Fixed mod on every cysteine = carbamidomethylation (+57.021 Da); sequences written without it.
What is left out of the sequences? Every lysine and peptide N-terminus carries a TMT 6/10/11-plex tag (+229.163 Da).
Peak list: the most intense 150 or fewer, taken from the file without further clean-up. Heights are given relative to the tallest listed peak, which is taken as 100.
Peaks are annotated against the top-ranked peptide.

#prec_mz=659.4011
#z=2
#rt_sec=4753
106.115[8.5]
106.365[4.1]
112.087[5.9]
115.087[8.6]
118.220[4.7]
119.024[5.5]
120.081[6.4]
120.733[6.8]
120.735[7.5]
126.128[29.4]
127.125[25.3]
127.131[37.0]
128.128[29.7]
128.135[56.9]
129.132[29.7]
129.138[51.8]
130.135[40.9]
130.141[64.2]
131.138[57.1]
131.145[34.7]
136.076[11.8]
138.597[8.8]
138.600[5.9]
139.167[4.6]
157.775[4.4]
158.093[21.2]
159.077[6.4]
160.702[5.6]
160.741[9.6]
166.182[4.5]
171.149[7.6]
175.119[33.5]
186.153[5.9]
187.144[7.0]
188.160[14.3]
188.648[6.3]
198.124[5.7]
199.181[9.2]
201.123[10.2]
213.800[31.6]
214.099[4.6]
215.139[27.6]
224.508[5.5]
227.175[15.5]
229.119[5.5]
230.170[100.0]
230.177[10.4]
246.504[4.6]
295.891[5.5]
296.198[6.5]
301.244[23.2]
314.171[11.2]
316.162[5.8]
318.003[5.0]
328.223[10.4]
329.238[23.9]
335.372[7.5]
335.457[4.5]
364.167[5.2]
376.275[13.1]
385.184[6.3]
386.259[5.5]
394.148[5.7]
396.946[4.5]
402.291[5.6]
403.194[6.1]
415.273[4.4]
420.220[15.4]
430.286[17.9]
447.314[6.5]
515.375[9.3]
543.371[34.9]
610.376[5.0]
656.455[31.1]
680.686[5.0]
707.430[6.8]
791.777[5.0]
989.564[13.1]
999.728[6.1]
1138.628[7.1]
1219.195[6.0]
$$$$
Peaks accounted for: 175.119 (y1 +R), 420.220 (y4 +SGT), 989.564 (y9), 329.238 (b1 +V), 430.286 (b2 +T), 543.371 (b3 +L), 656.455 (b4 +L), 158.093 (y1-NH3), 316.162 (y3-NH3), 403.194 (y4-NH3), 301.244 (a1), 402.291 (a2), 515.375 (a3), 328.223 (int. TLL), 112.087 (imm R-NH3), 230.170 (cleaved tag), 126.128 (reporter), 127.125 (reporter), 127.131 (reporter), 128.128 (reporter), 128.135 (reporter), 129.132 (reporter), 129.138 (reporter), 130.135 (reporter), 130.141 (reporter), 131.138 (reporter), 131.145 (reporter)
Best hit: VTLLIESGTR - confident
Modified residues: only the fixed ones
Molecular formula: C55[13C]4H105N14[15N]O18
Precursor mass error: +0.8 ppm
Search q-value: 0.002
Observed mass: 1316.788 Da
Residues whose order the peaks leave open: I5-E6, S7-T9

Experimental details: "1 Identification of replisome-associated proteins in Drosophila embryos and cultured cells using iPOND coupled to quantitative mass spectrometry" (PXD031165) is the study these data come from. The sample was obtained from Drosophila melanogaster. Recorded for this sample: material: whole embryos; time: 3-5 h after egg laying (post-MZT); extract: iPOND streptavidin pull-down of EdU-labelled nascent chromatin; multiplexed conditions: EdU pulse and thymidine chase replicates. Peptides were generated by digestion with trypsin. The fragments were produced by HCD.